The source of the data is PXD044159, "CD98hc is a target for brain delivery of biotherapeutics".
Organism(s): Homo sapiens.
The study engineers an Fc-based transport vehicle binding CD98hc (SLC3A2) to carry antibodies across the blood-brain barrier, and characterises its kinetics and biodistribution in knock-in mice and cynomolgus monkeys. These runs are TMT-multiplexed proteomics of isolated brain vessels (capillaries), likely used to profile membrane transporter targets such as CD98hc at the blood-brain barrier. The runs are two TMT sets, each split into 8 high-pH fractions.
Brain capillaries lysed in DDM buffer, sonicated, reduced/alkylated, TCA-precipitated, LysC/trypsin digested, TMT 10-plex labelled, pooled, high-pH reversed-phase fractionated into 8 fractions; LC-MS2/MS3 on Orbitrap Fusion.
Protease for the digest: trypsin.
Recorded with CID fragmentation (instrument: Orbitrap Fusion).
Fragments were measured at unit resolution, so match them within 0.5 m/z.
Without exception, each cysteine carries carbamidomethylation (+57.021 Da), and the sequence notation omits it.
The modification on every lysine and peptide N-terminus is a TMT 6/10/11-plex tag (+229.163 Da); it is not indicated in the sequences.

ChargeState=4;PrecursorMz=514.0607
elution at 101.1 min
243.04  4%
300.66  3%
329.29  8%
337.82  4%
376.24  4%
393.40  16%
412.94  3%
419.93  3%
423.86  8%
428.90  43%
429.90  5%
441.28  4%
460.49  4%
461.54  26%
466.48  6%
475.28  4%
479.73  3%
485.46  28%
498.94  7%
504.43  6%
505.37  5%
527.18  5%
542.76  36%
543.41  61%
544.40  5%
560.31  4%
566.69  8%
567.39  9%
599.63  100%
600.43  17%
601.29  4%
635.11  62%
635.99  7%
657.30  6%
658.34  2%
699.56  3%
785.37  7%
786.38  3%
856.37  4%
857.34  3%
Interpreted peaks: 376.24 [y1 +K] | 475.28 [y2 +V] | 461.54 [y6++] | 542.76 [y7++ +Y] | 599.63 [y8++ +L] | 635.11 [y9++ +A] | 423.86 [y9+++] | 657.30 [b5] | 785.37 [b6 +Q] | 393.40 [b6++] | 856.37 [b7 +A] | 428.90 [b7++] | 566.69 [b9++ +LY] | 485.46 [b8++ or y11+++] | 658.34 [b5 isotope] | 786.38 [b6 isotope] | 857.34 [b7 isotope]
Possible identities: {"EALGGQALYPHVLVK": 0.99}
Intensity explained: 67%
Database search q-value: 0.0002
Species: Homo sapiens
Neutral mass: 2052.214 Da